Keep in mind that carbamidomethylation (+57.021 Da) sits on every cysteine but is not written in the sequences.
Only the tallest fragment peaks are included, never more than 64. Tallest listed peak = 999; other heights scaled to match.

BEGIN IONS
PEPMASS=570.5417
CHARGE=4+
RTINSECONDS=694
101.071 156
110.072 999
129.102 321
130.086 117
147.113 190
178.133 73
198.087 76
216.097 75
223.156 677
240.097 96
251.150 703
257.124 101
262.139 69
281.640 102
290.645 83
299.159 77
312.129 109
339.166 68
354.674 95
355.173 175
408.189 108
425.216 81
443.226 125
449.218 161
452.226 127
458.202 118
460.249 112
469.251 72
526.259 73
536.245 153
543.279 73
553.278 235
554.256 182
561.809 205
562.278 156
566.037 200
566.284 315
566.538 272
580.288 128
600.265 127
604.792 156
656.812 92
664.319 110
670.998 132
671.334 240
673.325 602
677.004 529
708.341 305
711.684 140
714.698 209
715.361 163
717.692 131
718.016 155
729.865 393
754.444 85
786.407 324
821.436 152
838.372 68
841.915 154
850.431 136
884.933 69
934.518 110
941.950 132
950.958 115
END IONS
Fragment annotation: 147.113 y1 | 262.139 y2 | 355.173 y6^2 | 838.372 y7 | 604.792 y10^2 | 673.325 y11^2 | 449.218 y11^3 | 729.865 y12^2 | 786.407 y13^2 | 850.431 y14^2 | 677.004 y18^3 | 714.698 y19^3 | 251.150 b2 | 452.226 b5 | 580.288 b6 | 290.645 b6^2 | 708.341 b7 | 354.674 b7^2 | 821.436 b8 | 934.518 b9 | 543.279 b15^3 | 711.684 b19^3 | 129.102 y1-H2O | 130.086 y1-NH3 | 240.097 y4-NH3^2 | 664.319 y11-H2O^2 | 841.915 y14-NH3^2 | 562.278 b6-H2O | 281.640 b6-H2O^2 | 223.156 a2 | 566.037 prec-H2O^4 | 566.284 prec-NH3^4 | 198.087 int. SQ-H2O | 216.097 int. SQ | 257.124 int. QQ | 443.226 int. KQEG | 101.071 imm Q | 110.072 imm H | 566.538 prec-NH3^4+i
Best match: HLGGSQQLLHNKQEGRD(-18.01)HDK
Conf.: 75%
Competing matches: HLGGSQQLLHNKQEGRDHD(-18.01)K, probability 5%; something unlisted, probability 20%
Neutral mass: 2278.138 Da

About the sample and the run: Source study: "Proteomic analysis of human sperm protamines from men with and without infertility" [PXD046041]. Organism of origin: Homo sapiens. Proteins were digested with trypsin. MS used: Orbitrap Fusion Lumos.